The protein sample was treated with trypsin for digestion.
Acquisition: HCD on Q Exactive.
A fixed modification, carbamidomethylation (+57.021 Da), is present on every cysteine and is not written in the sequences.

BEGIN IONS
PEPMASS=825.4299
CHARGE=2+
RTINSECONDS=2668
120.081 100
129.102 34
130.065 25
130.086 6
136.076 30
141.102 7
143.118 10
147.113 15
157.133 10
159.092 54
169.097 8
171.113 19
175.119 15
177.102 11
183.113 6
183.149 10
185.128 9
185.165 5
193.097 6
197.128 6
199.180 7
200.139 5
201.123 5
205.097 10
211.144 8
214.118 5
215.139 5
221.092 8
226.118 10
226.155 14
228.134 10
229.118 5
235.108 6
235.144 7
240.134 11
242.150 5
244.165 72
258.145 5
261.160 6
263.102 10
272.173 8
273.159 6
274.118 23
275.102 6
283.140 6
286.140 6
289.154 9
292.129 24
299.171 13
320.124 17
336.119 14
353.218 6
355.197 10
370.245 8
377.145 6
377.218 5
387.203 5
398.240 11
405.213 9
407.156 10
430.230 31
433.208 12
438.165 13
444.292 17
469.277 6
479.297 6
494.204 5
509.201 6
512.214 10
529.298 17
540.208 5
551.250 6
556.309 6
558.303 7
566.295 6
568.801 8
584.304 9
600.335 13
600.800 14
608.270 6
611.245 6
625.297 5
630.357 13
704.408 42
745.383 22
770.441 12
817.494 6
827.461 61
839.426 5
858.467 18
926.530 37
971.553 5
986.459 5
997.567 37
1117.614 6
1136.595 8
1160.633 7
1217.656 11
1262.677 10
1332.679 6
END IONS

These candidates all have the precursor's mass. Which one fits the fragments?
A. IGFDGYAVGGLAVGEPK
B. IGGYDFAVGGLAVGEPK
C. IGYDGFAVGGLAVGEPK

A - IGFDGYAVGGLAVGEPK.

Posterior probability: 0.99
Annotation:
- 147.113: y1
- 244.165: y2
- 430.230: y4
- 529.298: y5
- 600.335: y6
- 770.441: y8
- 827.461: y9
- 926.530: y10
- 997.567: y11
- 1160.633: y12
- 1217.656: y13
- 1332.679: y14
- 171.113: b2
- 433.208: b4
- 129.102: y1-H2O
- 130.086: y1-NH3
- 226.155: y2-H2O
- 355.197: y3-H2O
- 143.118: a2
- 405.213: a4
- 214.118: int(VGG)
- 228.134: int(AVG)
- 242.150: int(GLA)
- 286.140: int(VGE)
- 292.129: int(GYA)
- 299.171: int(GGLA)
- 320.124: int(GFD)
- 336.119: int(DGY)
- 377.145: int(GFDG)
- 407.156: int(DGYA)
- 120.081: imm. F
- 136.076: imm. Y